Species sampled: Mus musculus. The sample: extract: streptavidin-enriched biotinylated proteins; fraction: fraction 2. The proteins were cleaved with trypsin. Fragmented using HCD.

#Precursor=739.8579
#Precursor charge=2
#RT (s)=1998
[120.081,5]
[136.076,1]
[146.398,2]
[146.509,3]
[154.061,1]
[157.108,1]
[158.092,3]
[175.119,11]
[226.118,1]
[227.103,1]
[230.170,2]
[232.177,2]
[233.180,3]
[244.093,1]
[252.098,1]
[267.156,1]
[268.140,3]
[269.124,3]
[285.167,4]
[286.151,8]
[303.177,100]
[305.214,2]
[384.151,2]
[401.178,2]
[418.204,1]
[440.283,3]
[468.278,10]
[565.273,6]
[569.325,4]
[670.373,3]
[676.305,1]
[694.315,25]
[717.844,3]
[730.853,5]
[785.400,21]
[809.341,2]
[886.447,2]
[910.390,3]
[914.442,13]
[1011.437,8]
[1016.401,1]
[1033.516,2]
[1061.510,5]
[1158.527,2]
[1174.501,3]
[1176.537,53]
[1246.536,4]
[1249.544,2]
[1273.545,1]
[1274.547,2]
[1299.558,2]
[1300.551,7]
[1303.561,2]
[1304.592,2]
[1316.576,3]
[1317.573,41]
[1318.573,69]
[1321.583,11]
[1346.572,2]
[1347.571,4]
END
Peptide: [TMTpro]-YTTDEFDQR
Assignment confidence: 99%
PTMs: a TMTpro tag on the N-terminus
Calculated mass: 1477.7010 Da
Precursor error: +0.2 ppm
Protein: Neurofibromin (Nf1, Q04690)
Residues the ladder does not order: none
Peak labels: {"120.081": "Imm-F", "136.076": "Imm-Y", "157.108": "y1-H2O", "158.092": "y1-NH3", "175.119": "y1", "244.093": "int DQ", "285.167": "y2-H2O", "286.151": "y2-NH3", "303.177": "y2", "305.214": "tag ion", "401.178": "y3-NH3", "418.204": "y3", "440.283": "a1", "468.278": "b1", "565.273": "y4", "569.325": "b2", "670.373": "b3", "676.305": "y5-H2O", "694.315": "y5", "730.853": "precursor-H2O^2", "785.400": "b4", "809.341": "y6", "886.447": "a5", "910.390": "y7", "914.442": "b5", "1011.437": "y8", "1033.516": "a6", "1061.510": "b6", "1158.527": "b7-H2O", "1176.537": "b7", "1304.592": "b8"}